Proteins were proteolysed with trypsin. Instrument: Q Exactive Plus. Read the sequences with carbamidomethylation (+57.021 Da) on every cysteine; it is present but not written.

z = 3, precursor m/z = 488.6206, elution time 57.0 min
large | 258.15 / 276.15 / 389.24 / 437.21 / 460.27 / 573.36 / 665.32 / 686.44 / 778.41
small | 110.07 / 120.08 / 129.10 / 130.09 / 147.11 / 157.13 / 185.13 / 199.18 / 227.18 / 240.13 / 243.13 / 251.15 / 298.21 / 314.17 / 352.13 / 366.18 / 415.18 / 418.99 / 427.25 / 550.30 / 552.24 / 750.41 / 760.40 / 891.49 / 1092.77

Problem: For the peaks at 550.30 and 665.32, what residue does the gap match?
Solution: With a residue mass of 115.03, aspartate (D) matches the gap of 115.02.

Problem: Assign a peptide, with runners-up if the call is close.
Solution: LHDALDILLALEK, 99%

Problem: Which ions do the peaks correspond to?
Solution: 665.32 = b6, 573.36 = y5, 778.41 = b7, 460.27 = y4, 686.44 = y6, 389.24 = y3, 276.15 = y2, 437.21 = b4, 258.15 = y2-H2O, 185.13 = internal AL, 251.15 = b2, 199.18 = internal IL-CO, 298.21 = internal LLA, 147.11 = y1, 891.49 = b8, 366.18 = b3, 750.41 = a7, 227.18 = internal IL, 129.10 = y1-H2O, 550.30 = b5, 243.13 = internal LE, 157.13 = internal AL-CO, 110.07 = immonium H, 415.18 = internal DALD, 427.25 = internal LALE, 760.40 = b7-H2O, 314.17 = internal ALE, 130.09 = y1-NH3

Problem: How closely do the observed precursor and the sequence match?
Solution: A theoretical m/z of 488.6205 puts the error at +0.3 ppm.

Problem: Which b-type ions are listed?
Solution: b2, b3, b4, b5, b6, b7 and b8.

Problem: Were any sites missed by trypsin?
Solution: It has none.